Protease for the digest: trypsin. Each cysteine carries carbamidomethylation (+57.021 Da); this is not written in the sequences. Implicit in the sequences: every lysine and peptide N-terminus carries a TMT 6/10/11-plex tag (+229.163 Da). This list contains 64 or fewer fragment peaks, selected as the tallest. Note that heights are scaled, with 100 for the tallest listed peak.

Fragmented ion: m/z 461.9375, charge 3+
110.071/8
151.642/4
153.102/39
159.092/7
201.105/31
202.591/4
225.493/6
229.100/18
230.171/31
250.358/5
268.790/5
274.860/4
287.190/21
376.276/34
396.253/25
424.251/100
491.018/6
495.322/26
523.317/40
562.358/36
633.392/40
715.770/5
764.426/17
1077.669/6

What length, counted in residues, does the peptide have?
It contains 8 residues.

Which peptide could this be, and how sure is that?
GHVPMAWK (firm)

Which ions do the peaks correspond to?
110.071: Imm-H, 159.092: Imm-W, 201.105: int(PM-CO), 229.100: int(PM), 230.171: cleaved tag, 287.190: b1+, 376.276: y1+, 396.253: a2+, 424.251: b2+, 495.322: a3+, 523.317: b3+, 562.358: y2+, 633.392: y3+, 764.426: y4+

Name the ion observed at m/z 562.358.
You are looking at y2+ at m/z 562.358, which corresponds to the last 2 residues (WK), charge 1+.

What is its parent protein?
Non-receptor tyrosine-protein kinase TYK2 (TYK2, P29597), residues 704 to 711.